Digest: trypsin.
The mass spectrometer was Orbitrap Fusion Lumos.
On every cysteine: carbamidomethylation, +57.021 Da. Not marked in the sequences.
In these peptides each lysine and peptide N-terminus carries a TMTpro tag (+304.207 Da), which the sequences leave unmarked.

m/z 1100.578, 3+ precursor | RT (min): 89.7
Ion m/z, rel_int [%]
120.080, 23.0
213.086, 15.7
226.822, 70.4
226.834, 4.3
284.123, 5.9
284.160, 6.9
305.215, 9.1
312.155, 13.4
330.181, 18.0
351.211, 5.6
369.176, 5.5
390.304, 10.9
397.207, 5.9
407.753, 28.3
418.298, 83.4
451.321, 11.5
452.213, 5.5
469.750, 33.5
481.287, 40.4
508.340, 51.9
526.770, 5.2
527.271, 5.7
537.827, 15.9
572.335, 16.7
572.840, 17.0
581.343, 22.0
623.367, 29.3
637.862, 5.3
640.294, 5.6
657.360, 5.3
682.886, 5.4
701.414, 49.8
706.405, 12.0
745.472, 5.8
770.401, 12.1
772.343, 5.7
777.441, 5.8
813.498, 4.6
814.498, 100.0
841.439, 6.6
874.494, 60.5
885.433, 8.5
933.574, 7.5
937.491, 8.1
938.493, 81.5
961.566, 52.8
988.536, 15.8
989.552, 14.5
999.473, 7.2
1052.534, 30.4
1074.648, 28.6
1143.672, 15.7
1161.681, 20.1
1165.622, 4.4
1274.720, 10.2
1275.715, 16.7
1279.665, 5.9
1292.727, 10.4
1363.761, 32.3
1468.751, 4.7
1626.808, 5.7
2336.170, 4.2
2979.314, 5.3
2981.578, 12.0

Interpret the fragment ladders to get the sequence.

At charge 3+, a precursor m/z of 1100.578 gives a neutral mass of 3298.712 Da.

y ladder (C-terminus first), start = water + proton (19.018):
y1 451.321: +432.303 = K(+304.21)
y2 508.340: +57.019 = G
y3 623.367: +115.027 = D
y4 770.401: +147.034 = M(+15.99)
y5 841.439: +71.038 = A
y6 938.493: +97.054 = P
y7 1052.534: +114.041 = N
y8 1165.622: +113.088 = L/I
y9 1279.665: +114.043 = N
From the last y ion up to MH+: 2020.05 = a gap, not read here

The b ladder begins at 1.007 (a proton) and is read from the N-terminus:
b1 418.298: +417.291 = L/I with the terminal +304.21
b? 701.414: +283.116 = a mass that would fit P + W
b? 814.498: +113.084 = L/I
b? 961.566: +147.068 = F
b? 1074.648: +113.082 = L/I
b? 1161.681: +87.033 = S
b? 1292.727: +131.046 = M
b? 1363.761: +71.034 = A

Joining the ladders at b 1363.761 and y 1279.665: 657.30 = a gap, not read here

So far the sequence reads L(283.116 Da)LFLSMA(657.30 Da)NLNPAM[Oxidation]DGK, with masses in place of the unread parts. Read L as L or I.

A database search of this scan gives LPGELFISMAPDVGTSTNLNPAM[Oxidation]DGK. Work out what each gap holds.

The gap of 283.116 is PGE, calculated 283.117.
The gap of 657.30 is PDVGTST, calculated 657.297.
The whole peptide comes to 3298.707 Da, against 3298.712 measured.

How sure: 99%
Ions assigned: 120.080 (immonium F); 213.086 (int(PD)); 284.123 (int(PGE)); 305.215 (whole tag); 312.155 (int(PDV)); 369.176 (int(PDVG)); 390.304 (a1); 397.207 (int(PGEL)); 418.298 (b1); 451.321 (y1); 469.750 (y6^2); 508.340 (y2); 526.770 (y7^2); 527.271 (y7^2 13C); 623.367 (y3); 657.360 (int(PGELFI)); 701.414 (b4); 706.405 (y4-CH4SO); 770.401 (y4); 777.441 (y5-CH4SO); 814.498 (b5); 841.439 (y5); 874.494 (y6-CH4SO); 933.574 (a6); 938.493 (y6); 961.566 (b6); 988.536 (y7-CH4SO); 1052.534 (y7); 1074.648 (b7); 1143.672 (b8-H2O); 1161.681 (b8); 1165.622 (y8); 1274.720 (b9-H2O); 1279.665 (y9); 1292.727 (b9); 1363.761 (b10)